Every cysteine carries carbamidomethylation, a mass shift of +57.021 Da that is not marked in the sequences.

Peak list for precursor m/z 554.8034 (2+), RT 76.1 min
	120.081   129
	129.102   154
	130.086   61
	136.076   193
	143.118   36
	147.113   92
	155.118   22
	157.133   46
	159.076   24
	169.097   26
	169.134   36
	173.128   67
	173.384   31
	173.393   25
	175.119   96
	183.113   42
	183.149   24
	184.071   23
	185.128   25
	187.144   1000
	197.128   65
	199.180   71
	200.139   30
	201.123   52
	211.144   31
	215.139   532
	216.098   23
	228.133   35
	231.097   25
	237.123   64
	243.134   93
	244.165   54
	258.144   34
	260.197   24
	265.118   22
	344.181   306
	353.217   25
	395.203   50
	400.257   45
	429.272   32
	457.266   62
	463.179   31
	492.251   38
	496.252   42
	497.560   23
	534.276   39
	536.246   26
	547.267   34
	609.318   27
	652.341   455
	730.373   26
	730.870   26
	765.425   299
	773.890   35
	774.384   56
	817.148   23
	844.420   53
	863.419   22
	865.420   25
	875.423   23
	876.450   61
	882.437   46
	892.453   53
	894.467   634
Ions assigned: 175.119 [y1], 395.203 [y3], 496.252 [y4], 652.341 [y6], 765.425 [y7], 894.467 [y8], 215.139 [b2], 344.181 [b3], 457.266 [b4], 536.246 [y5-NH3], 876.450 [y8-H2O], 197.128 [b2-H2O], 187.144 [a2], 429.272 [a4], 159.076 [GT internal], 216.098 [GTG internal], 243.134 [LE internal], 258.144 [VGT internal], 136.076 [imm Y]
Sequence: TLEIVGTGYR, confident, 99%
Modified residues: none
Intensity explained: 68%
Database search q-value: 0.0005
Measured neutral mass: 1107.592 Da
Order not shown by the fragments: T1-L2, V5-G6, G8-Y9

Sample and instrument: The sample: organism: human gut microbiota; material: fecal microbes (stool). Digested with trypsin. How were the spectra acquired? On Orbitrap Fusion, using HCD.